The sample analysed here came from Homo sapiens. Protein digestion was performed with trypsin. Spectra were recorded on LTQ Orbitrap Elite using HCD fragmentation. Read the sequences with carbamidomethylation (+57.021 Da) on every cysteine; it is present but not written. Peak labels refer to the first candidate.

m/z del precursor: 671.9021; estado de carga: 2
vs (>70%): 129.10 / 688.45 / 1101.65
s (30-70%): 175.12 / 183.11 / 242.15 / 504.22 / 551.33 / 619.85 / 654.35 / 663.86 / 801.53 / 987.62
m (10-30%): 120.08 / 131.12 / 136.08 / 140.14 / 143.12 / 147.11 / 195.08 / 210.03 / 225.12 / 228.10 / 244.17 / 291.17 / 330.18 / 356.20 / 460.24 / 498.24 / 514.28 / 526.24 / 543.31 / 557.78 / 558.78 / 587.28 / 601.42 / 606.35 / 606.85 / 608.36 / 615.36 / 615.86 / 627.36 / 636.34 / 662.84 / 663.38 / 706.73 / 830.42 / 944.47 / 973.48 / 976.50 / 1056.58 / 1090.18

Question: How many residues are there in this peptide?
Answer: Residues: 11.

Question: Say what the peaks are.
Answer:
129.10	y1-H2O
147.11	y1
225.12	b2-NH3
242.15	b2
356.20	b3
551.33	y9^2+
601.42	y5
606.35	y10-H2O^2+
606.85	y10-NH3^2+
615.36	y10^2+
688.45	y6
801.53	y7
987.62	y8
1101.65	y9

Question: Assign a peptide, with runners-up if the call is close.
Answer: IQNWLSAKVRK
Est. probability: 99%

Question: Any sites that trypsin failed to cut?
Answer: Cleavage did not occur after K8 and R10; the total is 2.

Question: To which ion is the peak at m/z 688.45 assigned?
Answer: The m/z 688.45 peak is y6, meaning the last 6 residues (SAKVRK), charge 1+.

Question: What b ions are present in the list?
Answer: b2 and b3.

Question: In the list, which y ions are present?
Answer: y1, y5, y6, y7, y8, y9 and y10.